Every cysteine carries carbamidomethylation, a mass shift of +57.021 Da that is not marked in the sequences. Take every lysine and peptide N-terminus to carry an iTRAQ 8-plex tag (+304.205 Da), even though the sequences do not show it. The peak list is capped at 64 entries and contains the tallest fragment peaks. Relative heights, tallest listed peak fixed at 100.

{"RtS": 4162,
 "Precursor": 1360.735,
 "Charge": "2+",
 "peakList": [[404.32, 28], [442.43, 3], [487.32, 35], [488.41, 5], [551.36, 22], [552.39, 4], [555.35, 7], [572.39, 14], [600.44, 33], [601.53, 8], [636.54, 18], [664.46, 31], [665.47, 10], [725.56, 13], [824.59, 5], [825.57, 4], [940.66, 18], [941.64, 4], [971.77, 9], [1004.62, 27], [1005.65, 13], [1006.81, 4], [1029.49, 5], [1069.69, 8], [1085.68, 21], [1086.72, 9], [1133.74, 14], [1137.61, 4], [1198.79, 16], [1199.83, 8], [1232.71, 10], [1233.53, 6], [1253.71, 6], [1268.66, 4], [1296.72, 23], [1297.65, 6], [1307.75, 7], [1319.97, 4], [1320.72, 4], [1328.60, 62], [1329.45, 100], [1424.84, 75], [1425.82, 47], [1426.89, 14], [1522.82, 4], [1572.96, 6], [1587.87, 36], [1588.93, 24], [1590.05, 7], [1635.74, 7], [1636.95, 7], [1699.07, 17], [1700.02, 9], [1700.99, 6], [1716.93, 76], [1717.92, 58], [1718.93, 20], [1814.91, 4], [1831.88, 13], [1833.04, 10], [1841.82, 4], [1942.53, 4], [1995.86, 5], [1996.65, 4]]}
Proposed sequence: VM[Oxidation]IPQDEYPEINFVGLLIGPR (prob. 0.99)
Modified residues: oxidation on M2; Monoisotopic mass: 2719.4562 Da; Backbone bonds with an ion: 13 of 20; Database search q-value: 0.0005; Observed mass: 2719.455 Da; Order not fixed by the main ion series: P4-Q5, P9-E10, N12-F13, G15-L16, I18-R21
Assignments:
  1716.93 y15
  1424.84 y13
  1717.92 y15 iso1
  1425.82 y13 iso1
  1587.87 y14
  664.46 b3
  404.32 b1
  1004.62 b6
  1588.93 y14 iso1
  1296.72 b8
  551.36 b2
  1085.68 y10
  636.54 a3
  1198.79 y11
  1133.74 b7
  1831.88 y16
  725.56 y7
  1005.65 b6 iso1
  1833.04 y16 iso1
  665.47 b3 iso1
  1086.72 y10 iso1
  971.77 y9 or y17-H2O++
  1199.83 y11 iso1
  1635.74 b11
  555.35 y5
  1297.65 b8 iso1
  824.59 y8
  1522.82 b10
  1268.66 a8
  1814.91 y16-NH3
  552.39 b2 iso1
  442.43 y4

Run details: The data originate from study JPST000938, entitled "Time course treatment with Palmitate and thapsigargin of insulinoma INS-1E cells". Material from Rattus rattus was analysed. Proteins digested, iTRAQ 8-plex labelled, pooled, fractionated by liquid chromatography (fractions each run separately), analysed by LC-MS/MS on LTQ Orbitrap Velos. Sample conditions: material: INS-1E insulinoma cells; strain: INS-1E. Proteins were proteolysed with trypsin. Fragmentation by CID; spectra measured on LTQ Orbitrap Velos. Fragment tolerance: 0.5 m/z.